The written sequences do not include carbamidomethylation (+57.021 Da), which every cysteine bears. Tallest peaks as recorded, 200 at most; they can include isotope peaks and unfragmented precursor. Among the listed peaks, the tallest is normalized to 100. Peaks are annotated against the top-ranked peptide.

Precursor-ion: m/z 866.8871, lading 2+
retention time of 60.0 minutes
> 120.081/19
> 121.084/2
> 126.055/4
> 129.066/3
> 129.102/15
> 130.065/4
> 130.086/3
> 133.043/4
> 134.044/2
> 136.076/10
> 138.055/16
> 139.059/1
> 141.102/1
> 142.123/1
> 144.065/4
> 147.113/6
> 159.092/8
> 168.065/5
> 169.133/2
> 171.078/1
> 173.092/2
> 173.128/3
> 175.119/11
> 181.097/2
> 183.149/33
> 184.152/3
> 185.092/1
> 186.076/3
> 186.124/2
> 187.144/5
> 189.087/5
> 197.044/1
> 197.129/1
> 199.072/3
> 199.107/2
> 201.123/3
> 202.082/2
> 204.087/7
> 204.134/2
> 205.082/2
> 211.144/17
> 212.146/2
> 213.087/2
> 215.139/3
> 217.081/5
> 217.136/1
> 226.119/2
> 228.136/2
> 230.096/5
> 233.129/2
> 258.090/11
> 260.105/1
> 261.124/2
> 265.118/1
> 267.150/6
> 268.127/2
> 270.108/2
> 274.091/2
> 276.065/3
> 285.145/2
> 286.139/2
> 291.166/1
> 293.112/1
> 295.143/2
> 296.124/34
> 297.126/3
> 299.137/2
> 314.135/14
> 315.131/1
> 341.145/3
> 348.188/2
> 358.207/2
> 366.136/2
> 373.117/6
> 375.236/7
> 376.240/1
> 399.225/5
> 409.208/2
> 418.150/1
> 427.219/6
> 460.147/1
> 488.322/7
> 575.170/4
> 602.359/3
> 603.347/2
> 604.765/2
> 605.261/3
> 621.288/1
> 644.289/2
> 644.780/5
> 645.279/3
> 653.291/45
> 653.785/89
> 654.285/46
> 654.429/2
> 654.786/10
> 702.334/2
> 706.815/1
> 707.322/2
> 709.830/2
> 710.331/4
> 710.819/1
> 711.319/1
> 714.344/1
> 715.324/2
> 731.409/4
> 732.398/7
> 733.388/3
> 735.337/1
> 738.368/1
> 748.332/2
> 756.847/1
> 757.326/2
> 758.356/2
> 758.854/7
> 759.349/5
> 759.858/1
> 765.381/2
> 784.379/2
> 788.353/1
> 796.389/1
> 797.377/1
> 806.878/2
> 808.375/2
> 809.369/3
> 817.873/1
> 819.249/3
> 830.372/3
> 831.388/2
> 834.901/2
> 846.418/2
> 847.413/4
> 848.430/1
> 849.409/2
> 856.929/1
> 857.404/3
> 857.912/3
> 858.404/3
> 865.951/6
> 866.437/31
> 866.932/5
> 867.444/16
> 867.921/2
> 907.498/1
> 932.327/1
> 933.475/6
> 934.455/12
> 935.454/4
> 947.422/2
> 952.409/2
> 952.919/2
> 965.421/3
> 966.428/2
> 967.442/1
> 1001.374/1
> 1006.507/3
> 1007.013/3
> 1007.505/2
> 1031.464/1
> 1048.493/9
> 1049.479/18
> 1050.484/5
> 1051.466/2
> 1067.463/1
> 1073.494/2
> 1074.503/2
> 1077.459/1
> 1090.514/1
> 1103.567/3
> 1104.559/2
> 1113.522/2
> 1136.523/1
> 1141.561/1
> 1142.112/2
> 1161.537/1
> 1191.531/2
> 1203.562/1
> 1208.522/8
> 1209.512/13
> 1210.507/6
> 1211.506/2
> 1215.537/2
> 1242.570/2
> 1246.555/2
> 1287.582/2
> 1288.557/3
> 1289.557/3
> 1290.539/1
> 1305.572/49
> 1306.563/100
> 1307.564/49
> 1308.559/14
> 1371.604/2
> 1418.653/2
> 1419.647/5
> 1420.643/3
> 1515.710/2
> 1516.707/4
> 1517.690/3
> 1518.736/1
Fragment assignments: 1306.563 y11 | 653.785 y11++ | 1307.564 y11 iso1 | 654.285 y11++ iso1 | 296.124 b3-H2O | 183.149 internal-PL-CO | 1049.479 y9 | 211.144 internal-PL | 314.135 b3 | 1308.559 y11 iso2 | 1209.512 y10 | 934.455 y8 | 175.119 y1 | 258.090 internal-PC | 654.786 y11++ iso2 | 758.854 y13++ | 488.322 y4 | 375.236 y3 | 732.398 y6 | 373.117 internal-PCD | 1210.507 y10 iso1 | 427.219 b4 | 1050.484 y9 iso1 | 1419.647 y12 | 230.096 internal-PC-CO | 217.081 b2 | 399.225 a4 | 644.780 y11-H2O++ | 189.087 a2 | 759.349 y13++ iso1 | 847.413 y7 | 133.043 Imm-C(cam) | 935.454 y8 iso1 | 1516.707 y13 | 710.331 y12++ | 297.126 b3-H2O iso1 | 1289.557 y11-NH3 | 605.261 y10++ | 1288.557 y11-H2O | 184.152 internal-PL-CO iso1 | 809.369 y14++ | 276.065 internal-CD | 199.072 b2-H2O | 173.128 internal-IS-CO | 201.123 internal-IS | 1420.643 y12 iso1 | 645.279 y11-H2O++ iso1 | 603.347 y5 | 286.139 a3 | 181.097 internal-TP-H2O | 199.107 internal-TP | 1211.506 y10 iso2 | 212.146 internal-PL iso1 | 409.208 b4-H2O | 358.207 y3-NH3 | 376.240 y3 iso1 | 1031.464 y9-H2O | 1001.374 b9
Peptide call: DTPLPCDSDEN(+0.98)ISIR
Reliability: very strong, 98%
Close rivals: n/a
PTMs: deamidation on N11
Elemental formula: C70H113N19O30S
Backbone bonds with an ion: 13 of 14
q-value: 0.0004
Order not shown by the fragments: S13-I14

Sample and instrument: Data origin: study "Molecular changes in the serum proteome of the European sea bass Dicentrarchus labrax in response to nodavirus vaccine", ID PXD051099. The sample originates from Dicentrarchus labrax. The protease here was trypsin. Acquisition instrument: Orbitrap Exploris 480.